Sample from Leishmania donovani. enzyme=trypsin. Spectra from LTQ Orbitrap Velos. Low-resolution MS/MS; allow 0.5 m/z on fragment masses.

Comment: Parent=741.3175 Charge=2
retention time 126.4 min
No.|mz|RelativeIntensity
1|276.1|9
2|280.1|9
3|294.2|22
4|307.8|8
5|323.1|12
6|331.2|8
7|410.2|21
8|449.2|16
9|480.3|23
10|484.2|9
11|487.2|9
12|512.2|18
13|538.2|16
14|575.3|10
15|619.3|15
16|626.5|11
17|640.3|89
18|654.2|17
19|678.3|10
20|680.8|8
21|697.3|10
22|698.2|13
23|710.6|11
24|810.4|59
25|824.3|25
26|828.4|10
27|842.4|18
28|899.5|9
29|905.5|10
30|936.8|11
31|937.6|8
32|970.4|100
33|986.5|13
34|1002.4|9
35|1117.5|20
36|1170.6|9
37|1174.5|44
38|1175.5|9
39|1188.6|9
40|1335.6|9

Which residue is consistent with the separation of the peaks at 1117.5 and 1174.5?
Here the gap is 57.0, a match for glycine (G) with its residue mass of 57.0.

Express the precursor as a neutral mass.
The value is 1480.620 Da, the product of (m/z − 1.00728) and 2.

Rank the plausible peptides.
- SGYGFC(+57.02)AVC(+57.02)GEFK (secure)

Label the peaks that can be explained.
mz,ion
276.1,y2-H2O
280.1,a3
294.2,y2
480.3,y4
484.2,a5
512.2,b5
640.3,y5
654.2,b6-H2O
810.4,y7
824.3,b8-H2O
842.4,b8
970.4,y8
1002.4,b9
1117.5,y9
1174.5,y10
1175.5,y10 isotope
1188.6,b11
1335.6,b12

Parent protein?
Uncharacterized protein (LdCL_010009800, A0A3S5H4V4), residues 1257 to 1269; number of other genes with the same peptide: 4.

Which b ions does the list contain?
b5, b8, b9, b11 and b12.